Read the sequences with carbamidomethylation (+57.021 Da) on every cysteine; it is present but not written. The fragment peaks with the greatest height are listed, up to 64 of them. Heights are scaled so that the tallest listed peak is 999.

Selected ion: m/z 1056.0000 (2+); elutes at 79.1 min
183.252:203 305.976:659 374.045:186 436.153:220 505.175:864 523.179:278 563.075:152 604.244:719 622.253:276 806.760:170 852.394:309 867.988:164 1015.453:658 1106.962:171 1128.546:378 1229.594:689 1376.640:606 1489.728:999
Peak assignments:
  852.394 y7+
  1015.453 y8+ +Y
  1128.546 y9+ +L
  1229.594 y10+ +T
  1376.640 y11+ +F
  1489.728 y12+ +I
  436.153 b3+ +(+26)-FM(ox)D
  523.179 b4+ +S
  622.253 b5+ +V
  505.175 b4-H2O+
  604.244 b5-H2O+
ID: (+26)-FM(ox)DSVIFTLYNYASNQR (90%)
Modifications: an acetaldehyde adduct on the N-terminus and oxidation on M2 | Calculated monoisotopic mass: 2109.9830 Da | Backbone bonds with an ion: 8 of 16 | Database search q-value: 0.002 | Source protein: Ras GTPase-activating-like protein IQGAP1 (IQGAP1, P46940)

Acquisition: Sample species: Homo sapiens. The sample: run type: fraction series; material: kidney cortex biopsy, pooled; fraction: gel slice 05. Protein cleavage by trypsin. Instrument | Q Exactive HF.